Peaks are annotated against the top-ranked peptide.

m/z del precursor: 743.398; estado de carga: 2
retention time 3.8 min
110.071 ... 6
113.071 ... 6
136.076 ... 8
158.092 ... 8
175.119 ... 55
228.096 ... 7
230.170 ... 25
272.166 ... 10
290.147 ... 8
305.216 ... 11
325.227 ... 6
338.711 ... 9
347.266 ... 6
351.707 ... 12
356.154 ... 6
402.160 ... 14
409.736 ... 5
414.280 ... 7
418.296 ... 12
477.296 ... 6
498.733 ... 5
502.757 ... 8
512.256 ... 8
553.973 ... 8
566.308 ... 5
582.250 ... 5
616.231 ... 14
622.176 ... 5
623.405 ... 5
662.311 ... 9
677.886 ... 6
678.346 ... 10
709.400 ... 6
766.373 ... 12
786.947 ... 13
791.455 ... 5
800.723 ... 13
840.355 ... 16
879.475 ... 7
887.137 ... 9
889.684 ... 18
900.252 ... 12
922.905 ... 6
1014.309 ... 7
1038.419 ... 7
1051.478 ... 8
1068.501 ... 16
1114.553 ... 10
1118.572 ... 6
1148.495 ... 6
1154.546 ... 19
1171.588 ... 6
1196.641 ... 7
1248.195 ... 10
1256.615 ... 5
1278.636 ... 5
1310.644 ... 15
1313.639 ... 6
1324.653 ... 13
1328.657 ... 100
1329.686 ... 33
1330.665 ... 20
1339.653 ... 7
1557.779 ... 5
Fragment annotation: y1 = 175.119 | y2 = 290.147 | y4 = 582.250 | y6 = 766.373 | y9 = 1068.501 | b1 = 418.296 | b5 = 791.455 | b8 = 1196.641 | y1-17 = 158.092 | y3-17 = 402.160 | y9-17 = 1051.478 | imm. Y = 136.076 | whole tag = 305.216
Possible peptides: {"(tmtpro)-IQSSALYEDR": 0.99}
Chemical formula: C58[13C]7H105N15[15N]2O22; Measured neutral mass: 1484.781 Da; Order not shown by the fragments: Q2-S4, Y7-E8

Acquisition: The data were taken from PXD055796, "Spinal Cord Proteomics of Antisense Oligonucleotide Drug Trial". Species of origin: Homo sapiens. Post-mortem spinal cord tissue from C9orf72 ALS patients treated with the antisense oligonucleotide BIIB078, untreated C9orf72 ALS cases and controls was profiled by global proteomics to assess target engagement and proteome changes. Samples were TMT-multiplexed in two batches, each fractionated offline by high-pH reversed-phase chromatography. Sample details: run type: fraction series; material: spinal cord tissue; extract: high-pH reversed-phase peptide fraction; fraction: 62. Protein cleavage by trypsin. The peptide ions were fragmented by HCD; the mass spectrometer was Orbitrap Astral.